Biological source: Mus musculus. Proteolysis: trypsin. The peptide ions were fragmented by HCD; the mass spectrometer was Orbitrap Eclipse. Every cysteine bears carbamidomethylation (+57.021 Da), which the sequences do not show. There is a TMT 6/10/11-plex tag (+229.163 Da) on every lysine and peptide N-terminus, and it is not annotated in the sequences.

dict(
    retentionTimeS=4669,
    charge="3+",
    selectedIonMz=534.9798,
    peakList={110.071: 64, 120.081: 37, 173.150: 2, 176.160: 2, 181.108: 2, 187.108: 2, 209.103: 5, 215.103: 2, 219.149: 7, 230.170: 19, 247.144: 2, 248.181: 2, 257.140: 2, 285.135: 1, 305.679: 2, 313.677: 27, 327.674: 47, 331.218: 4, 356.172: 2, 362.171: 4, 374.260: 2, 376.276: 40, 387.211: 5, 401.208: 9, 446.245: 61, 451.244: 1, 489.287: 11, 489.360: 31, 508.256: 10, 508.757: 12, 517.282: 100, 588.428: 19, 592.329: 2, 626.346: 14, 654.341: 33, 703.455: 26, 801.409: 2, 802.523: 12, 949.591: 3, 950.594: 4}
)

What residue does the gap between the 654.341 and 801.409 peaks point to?
The spacing of 147.068 matches phenylalanine (F), whose residue mass is 147.068.

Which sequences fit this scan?
  TDAHFVDVIK (confident, 99%)

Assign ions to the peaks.
517.282 b(3), 110.071 imm. H, 446.245 b(2), 327.674 b(4)++, 376.276 y(1), 120.081 imm. F, 654.341 b(4), 489.360 y(2), 703.455 y(4), 230.170 intact tag, 588.428 y(3), 626.346 a(4), 802.523 y(5), 508.757 b(7)++ isotope, 489.287 a(3), 508.256 b(7)++, 401.208 b(5)++, 219.149 internal FV-CO, 209.103 internal AH, 362.171 internal FVD, 331.218 b(1), 950.594 y(6) isotope, 949.591 y(6), 247.144 internal FV, 187.108 internal VD-CO, 215.103 internal VD, 181.108 internal AH-CO, 356.172 internal AHF, 801.409 b(5), 257.140 internal HF-CO, 285.135 internal HF

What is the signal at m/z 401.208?
m/z 401.208, ion b(5)++, the first 5 residues (TDAHF), charge 2+.